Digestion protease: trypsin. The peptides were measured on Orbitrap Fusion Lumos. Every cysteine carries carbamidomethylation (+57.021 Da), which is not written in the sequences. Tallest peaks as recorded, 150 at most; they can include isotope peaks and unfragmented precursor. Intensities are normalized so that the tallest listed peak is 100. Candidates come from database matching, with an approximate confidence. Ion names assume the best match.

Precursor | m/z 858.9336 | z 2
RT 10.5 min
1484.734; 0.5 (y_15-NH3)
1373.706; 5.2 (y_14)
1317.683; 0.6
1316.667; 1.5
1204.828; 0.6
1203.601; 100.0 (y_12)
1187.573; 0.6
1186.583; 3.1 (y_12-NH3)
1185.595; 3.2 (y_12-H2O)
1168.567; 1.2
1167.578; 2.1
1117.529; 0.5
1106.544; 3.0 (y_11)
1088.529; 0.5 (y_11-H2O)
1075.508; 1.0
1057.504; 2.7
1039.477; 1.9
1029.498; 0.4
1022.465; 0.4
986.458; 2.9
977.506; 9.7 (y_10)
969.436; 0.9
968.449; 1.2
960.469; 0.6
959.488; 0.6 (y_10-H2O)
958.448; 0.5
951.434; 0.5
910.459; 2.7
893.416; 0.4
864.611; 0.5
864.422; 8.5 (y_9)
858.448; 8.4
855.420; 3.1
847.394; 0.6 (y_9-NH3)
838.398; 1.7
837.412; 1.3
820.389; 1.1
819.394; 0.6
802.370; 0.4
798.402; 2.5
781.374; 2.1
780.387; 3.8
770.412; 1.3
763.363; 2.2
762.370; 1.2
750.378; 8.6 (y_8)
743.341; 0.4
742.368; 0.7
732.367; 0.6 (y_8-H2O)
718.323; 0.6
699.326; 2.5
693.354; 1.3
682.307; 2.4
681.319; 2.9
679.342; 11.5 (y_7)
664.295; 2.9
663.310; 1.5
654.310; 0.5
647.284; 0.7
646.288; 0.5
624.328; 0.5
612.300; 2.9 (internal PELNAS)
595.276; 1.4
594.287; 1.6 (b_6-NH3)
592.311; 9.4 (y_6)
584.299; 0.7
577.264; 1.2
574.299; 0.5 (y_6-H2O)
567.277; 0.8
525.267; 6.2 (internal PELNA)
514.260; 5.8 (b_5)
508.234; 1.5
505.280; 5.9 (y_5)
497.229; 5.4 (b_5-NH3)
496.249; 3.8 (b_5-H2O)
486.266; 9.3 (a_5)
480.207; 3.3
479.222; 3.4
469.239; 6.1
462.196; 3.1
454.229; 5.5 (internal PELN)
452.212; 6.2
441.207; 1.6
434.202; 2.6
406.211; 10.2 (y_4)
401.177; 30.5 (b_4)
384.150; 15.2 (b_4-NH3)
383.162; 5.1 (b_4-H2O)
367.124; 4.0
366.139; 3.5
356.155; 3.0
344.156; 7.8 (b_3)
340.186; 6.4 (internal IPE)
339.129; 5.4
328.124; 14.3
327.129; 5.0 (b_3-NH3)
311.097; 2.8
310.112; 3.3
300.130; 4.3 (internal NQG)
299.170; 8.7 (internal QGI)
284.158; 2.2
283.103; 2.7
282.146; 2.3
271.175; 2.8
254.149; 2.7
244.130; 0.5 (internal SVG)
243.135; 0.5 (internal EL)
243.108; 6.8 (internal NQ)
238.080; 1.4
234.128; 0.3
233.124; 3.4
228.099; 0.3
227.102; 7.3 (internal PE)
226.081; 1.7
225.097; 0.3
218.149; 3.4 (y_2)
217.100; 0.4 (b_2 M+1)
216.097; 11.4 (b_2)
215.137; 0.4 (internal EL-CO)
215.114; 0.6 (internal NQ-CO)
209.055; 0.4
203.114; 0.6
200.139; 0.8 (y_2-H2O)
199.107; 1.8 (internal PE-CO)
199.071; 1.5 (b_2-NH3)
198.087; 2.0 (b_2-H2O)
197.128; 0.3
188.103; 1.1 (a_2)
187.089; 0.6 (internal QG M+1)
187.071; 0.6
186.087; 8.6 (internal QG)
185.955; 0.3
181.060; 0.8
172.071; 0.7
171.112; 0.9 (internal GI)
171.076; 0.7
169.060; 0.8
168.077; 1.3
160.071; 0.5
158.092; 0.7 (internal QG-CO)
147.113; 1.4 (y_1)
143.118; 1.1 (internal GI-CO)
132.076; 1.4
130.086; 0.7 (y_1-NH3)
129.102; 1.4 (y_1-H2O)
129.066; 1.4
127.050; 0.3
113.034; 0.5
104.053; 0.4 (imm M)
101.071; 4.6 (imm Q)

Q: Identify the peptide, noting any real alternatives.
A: TNQGIPELNASSVGMAK, near certain, 99%

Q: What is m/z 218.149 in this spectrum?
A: It is y_2 at m/z 218.149: the last 2 residues (AK), charge 1+.